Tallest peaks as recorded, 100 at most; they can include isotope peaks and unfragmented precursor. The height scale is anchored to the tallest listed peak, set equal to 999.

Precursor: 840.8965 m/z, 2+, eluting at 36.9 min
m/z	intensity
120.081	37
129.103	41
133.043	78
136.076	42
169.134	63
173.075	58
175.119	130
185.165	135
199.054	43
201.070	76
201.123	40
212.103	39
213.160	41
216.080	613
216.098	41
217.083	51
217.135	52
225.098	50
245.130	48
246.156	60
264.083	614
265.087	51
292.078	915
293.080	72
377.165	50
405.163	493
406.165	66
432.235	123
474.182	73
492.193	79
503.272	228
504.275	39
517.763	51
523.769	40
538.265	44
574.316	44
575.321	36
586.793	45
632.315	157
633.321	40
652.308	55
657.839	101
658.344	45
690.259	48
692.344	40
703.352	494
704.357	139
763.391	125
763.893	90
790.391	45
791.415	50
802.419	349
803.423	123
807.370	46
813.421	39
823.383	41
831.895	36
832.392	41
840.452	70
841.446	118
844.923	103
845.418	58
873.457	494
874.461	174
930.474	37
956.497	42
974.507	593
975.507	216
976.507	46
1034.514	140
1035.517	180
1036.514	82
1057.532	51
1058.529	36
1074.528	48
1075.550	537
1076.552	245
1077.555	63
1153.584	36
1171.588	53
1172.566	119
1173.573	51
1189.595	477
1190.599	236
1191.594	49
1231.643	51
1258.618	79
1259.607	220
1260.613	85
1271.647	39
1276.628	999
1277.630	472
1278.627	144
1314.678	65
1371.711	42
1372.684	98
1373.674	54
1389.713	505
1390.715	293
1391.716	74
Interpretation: C[Carbamidomethyl]MLSNTTAVAEAWAR (confident, 99%)
Modifications: carbamidomethylation on C1
Share of listed intensity explained: 77%
Bonds covered: 13 of 14
Protein match: Tubulin alpha-1C chain (TUBA1C, Q9BQE3)
Precursor neutral mass: 1679.778 Da
Fragment assignments: y12 at 1276.628, b2 at 292.078, a2 at 264.083, y9 at 974.507, y10 at 1075.550, y13 at 1389.713, y6 at 703.352, y8 at 873.457, b3 at 405.163, y11 at 1189.595, y12 M+1 at 1277.630, y7 at 802.419, y13 M+1 at 1390.715, y10 M+1 at 1076.552, y11 M+1 at 1190.599, y4 at 503.272, y12-NH3 at 1259.607, y9 M+1 at 975.507, y8 M+1 at 874.461, y5 at 632.315, y12 M+2 at 1278.627, y6 M+1 at 704.357, y1 at 175.119, y3 at 432.235, y7 M+1 at 803.423, y11-NH3 at 1172.566, y13-NH3 at 1372.684, y12-NH3 M+1 at 1260.613, b4 at 492.193, y12-H2O at 1258.618, a1 at 133.043, y13 M+2 at 1391.716, b4-H2O at 474.182, b2 M+1 at 293.080, b3 M+1 at 406.165, y10 M+2 at 1077.555, y2 at 246.156, y11-H2O at 1171.588, int(ML-CO) at 217.135, a2 M+1 at 265.087, y11-NH3 M+1 at 1173.573, a3 at 377.165, y11 M+2 at 1191.594, int(ML) at 245.130, b6-NH3 at 690.259, y9 M+2 at 976.507, y11-NH3^2+ at 586.793, y13-H2O at 1371.711, y9-H2O at 956.497, precursor-H2O^2+ M+1 at 832.392, int(NT) at 216.098, int(LS) at 201.123, y5 M+1 at 633.321, y4 M+1 at 504.275, precursor-H2O^2+ at 831.895

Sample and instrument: The biological material was derived from Homo sapiens. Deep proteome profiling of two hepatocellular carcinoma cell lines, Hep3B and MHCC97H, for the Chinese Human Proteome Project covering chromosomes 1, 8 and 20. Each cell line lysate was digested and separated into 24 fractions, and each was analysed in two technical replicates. The sample: run type: fraction series; strain: Hep3B; material: cells; health: hepatocellular carcinoma; method: Q Exactive, data-dependent LC-MS/MS; fraction: fraction 10. Tandem mass spectra were obtained by HCD.